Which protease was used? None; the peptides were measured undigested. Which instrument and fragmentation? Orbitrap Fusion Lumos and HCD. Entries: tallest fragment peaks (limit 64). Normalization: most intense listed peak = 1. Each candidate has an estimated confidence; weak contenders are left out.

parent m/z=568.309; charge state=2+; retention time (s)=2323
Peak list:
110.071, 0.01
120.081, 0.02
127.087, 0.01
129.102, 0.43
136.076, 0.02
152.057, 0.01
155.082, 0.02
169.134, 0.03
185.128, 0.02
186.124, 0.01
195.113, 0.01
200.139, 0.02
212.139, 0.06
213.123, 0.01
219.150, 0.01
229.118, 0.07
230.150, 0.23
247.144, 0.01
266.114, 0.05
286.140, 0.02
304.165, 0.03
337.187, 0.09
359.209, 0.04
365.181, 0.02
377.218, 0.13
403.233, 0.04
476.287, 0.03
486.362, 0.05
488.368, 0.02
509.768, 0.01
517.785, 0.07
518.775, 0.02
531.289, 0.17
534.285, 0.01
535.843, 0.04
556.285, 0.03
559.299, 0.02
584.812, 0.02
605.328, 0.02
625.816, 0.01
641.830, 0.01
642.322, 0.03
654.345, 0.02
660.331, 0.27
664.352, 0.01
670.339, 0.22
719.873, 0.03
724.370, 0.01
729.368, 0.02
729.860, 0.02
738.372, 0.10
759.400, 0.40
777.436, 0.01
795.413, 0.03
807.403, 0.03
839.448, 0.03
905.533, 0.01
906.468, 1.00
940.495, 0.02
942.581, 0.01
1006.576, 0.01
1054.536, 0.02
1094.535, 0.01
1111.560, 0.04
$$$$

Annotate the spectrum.
403.233  y3 +REV
531.289  y5 +GA
660.331  y6 +E
759.400  y7 +V
906.468  y8 +F
517.785  y9²⁺ +K
230.150  b2 +TK
377.218  b3 +F
476.287  b4 +V
605.328  b5 +E
509.768  b9²⁺
229.118  y2-H2O
642.322  y6-H2O
212.139  b2-H2O
213.123  b2-NH3
359.209  b3-H2O
559.299  prec-H2O²⁺
219.150  internal FV-CO
247.144  internal FV
286.140  internal VEG
120.081  imm(F)

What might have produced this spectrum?
TKFVEGAREV
P(correct): 99%

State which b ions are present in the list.
b2, b3, b4, b5 and b9.

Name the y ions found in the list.
y3, y5, y6, y7, y8 and y9.

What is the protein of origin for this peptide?
Carbamoyl-phosphate synthase [ammonia], mitochondrial (CPS1, P31327), residues 1167 to 1176.